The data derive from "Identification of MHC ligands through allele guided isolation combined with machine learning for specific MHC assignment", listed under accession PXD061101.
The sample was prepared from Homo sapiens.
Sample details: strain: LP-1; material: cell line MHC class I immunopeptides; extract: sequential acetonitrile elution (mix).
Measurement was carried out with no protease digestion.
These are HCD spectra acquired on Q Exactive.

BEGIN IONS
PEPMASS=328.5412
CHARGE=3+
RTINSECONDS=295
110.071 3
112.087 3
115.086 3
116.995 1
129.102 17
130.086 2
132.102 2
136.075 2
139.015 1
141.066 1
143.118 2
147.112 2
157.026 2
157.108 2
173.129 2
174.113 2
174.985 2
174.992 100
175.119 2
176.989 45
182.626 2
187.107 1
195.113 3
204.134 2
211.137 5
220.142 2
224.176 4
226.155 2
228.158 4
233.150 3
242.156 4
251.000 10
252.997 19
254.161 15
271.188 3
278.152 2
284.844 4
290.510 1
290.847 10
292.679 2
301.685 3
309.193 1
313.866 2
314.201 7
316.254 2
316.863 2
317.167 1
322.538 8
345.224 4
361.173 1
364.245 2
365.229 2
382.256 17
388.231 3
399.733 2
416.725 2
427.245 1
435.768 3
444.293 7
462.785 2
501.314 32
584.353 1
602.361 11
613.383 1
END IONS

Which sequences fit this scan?
RPKTGVRGL, high, 99%

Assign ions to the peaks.
501.314 (y5), 382.256 (b3), 254.161 (b2), 602.361 (y6), 322.538 (parent-H2O+++), 444.293 (y4), 242.156 (b4++), 345.224 (y3), 112.087 (imm(R-NH3)), 233.150 (b4-H2O++), 301.685 (y6++), 132.102 (y1), 365.229 (b3-NH3), 364.245 (b3-H2O), 182.626 (b3-H2O++), 292.679 (y6-H2O++), 584.353 (y6-H2O)

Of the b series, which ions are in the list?
b2, b3 and b4.

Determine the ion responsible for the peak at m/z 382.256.
Assignment for m/z 382.256: b3, i.e. the first 3 residues (RPK), charge 1+.

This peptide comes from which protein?
Platelet-derived growth factor C (PDGFC, Q9NRA1), residues 312 to 320.